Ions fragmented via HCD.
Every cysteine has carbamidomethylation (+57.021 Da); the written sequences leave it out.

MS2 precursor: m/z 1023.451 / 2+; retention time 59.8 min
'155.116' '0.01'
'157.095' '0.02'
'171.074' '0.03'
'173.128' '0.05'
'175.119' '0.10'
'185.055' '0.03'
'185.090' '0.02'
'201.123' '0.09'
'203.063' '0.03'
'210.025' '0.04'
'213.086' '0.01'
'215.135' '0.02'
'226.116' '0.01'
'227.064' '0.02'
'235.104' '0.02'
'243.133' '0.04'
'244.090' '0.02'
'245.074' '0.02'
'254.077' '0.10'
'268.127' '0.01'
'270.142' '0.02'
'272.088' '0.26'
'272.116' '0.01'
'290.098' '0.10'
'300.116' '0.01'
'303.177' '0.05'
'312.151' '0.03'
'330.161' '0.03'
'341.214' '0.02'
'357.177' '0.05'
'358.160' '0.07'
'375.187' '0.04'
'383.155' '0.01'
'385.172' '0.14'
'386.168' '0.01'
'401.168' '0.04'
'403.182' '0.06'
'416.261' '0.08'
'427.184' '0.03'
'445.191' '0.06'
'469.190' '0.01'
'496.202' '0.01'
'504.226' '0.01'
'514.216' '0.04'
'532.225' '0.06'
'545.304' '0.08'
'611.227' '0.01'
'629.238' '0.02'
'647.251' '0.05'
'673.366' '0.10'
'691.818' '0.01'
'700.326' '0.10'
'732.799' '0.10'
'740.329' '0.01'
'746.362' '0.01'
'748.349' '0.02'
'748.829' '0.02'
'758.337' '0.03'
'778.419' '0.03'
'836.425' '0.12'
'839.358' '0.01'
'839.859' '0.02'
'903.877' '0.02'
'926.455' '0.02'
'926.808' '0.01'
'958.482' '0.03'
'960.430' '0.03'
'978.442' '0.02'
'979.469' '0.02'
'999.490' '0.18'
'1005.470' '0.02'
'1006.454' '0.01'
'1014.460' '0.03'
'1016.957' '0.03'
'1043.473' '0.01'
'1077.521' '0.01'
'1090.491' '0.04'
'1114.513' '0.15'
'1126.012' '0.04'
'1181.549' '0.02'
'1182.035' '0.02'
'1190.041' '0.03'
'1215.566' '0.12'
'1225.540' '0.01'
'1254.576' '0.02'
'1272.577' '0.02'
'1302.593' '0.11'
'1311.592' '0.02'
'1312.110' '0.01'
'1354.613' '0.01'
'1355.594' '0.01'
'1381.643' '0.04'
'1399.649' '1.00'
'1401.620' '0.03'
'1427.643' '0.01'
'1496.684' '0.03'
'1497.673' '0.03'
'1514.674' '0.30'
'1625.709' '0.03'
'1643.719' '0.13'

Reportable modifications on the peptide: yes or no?
Yes, the peptide has deamidation on N1.

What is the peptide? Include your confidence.
N[Deamidated]SSLEDPSTDYYQELQR
Estimated confidence: very strong
Also possible: nothing close

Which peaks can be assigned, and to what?
173.128 -> internal SL-CO, 175.119 -> y(1), 185.055 -> b(2)-H2O, 201.123 -> internal SL, 203.063 -> b(2), 213.086 -> internal DP, 243.133 -> internal LE, 245.074 -> internal ED, 272.088 -> b(3)-H2O, 290.098 -> b(3), 300.116 -> internal DPS, 303.177 -> y(2), 358.160 -> internal LED, 375.187 -> a(4), 385.172 -> b(4)-H2O, 401.168 -> internal DPST, 403.182 -> b(4), 416.261 -> y(3), 445.191 -> internal SLED, 504.226 -> a(5), 514.216 -> b(5)-H2O, 532.225 -> b(5), 545.304 -> y(4), 629.238 -> b(6)-H2O, 647.251 -> b(6), 673.366 -> y(5), 691.818 -> y(11)-NH3++, 700.326 -> y(11)++, 748.829 -> y(12)-H2O++, 836.425 -> y(6), 999.490 -> y(7), 1114.513 -> y(8), 1215.566 -> y(9), 1302.593 -> y(10), 1381.643 -> y(11)-H2O, 1399.649 -> y(11), 1514.674 -> y(12), 1625.709 -> y(13)-H2O, 1643.719 -> y(13)